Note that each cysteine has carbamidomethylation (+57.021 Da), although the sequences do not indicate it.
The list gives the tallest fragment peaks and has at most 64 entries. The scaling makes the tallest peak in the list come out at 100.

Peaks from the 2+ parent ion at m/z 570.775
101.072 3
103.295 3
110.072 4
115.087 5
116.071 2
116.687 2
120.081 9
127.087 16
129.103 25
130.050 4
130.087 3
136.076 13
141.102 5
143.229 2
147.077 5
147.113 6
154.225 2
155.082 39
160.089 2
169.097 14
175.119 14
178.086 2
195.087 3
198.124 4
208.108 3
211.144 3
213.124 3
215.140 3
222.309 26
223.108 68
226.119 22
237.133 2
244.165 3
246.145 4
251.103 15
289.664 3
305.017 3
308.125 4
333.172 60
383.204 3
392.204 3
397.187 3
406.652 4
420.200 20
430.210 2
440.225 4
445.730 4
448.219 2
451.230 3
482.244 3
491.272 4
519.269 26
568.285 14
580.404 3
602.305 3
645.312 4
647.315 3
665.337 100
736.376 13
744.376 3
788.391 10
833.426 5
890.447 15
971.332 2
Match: SYGPAPGAGHVQ
Estimated confidence: secure
PTMs: none; Elemental formula: C50H73N15O16; Explained intensity: 73%; Bonds covered: 9 of 11; Organism: Homo sapiens; Residues whose order the peaks leave open: S1-Y2, G7-A8
Peaks accounted for:
y7	665.337
a2	223.108
y7^2	333.172
int(GP)	155.082
int(PGAGHV)	519.269
int(GPA)	226.119
int(PGAGH)	420.200
int(GP-CO)	127.087
b2	251.103
y10	890.447
y6	568.285
int(PA)	169.097
Imm-Y	136.076
y8	736.376
int(PA-CO)	141.102
y1	147.077
y9	833.426
y1-NH3	130.050
Imm-H	110.072
y10^2	445.730
y2	246.145
b3	308.125
y4	440.225
y3	383.204
int(PAPGAG)	451.230
int(GH)	195.087
Imm-Q	101.072
int(HV)	237.133

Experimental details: Organism(s): Homo sapiens. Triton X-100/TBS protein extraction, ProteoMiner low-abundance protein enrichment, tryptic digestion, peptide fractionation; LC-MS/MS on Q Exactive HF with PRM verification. Experimental condition: material: bladder tissue; method: LC-MS/MS, Q Exactive HF. MS/MS fragmentation: HCD.